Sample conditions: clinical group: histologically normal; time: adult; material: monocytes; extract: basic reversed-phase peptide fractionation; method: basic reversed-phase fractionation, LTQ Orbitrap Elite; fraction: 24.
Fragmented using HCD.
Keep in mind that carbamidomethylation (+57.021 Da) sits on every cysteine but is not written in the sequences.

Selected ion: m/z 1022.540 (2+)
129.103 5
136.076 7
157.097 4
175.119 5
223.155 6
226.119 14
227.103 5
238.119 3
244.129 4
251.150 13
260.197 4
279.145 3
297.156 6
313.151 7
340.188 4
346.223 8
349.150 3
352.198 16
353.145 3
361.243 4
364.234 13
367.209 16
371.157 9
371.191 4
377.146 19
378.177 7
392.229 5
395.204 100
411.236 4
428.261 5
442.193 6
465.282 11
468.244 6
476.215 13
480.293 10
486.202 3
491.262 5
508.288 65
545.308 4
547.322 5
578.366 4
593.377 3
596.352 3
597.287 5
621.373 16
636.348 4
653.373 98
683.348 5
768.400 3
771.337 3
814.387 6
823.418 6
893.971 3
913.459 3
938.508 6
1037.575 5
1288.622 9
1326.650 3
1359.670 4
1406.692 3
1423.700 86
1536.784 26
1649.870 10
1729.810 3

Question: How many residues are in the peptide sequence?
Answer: 19 amino acid residues.

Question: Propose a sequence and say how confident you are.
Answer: [Carbamyl]-TLHLLPCEVAVDGPAPVGR
Probability: 0.99

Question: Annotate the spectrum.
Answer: 395.204 -> b3, 653.373 -> y7, 1423.700 -> y14, 508.288 -> b4, 1536.784 -> y15, 621.373 -> b5, 367.209 -> a3, 226.119 -> int GPA, 364.234 -> int LHL, 251.150 -> int LH, 1649.870 -> y16, 480.293 -> a4, 223.155 -> int LH-CO, 938.508 -> y10, 428.261 -> y4, 175.119 -> y1, 129.103 -> int VG-CO, 1037.575 -> y11, 157.097 -> int VG, 636.348 -> y7-NH3, 411.236 -> y4-NH3, 1326.650 -> y13, 596.352 -> y6, 893.971 -> y17^2, 768.400 -> y8, 593.377 -> a5, 486.202 -> int PCEV

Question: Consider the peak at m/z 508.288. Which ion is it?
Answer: The signal at m/z 508.288 corresponds to b4, namely the first 4 residues (TLHL), charge 1+.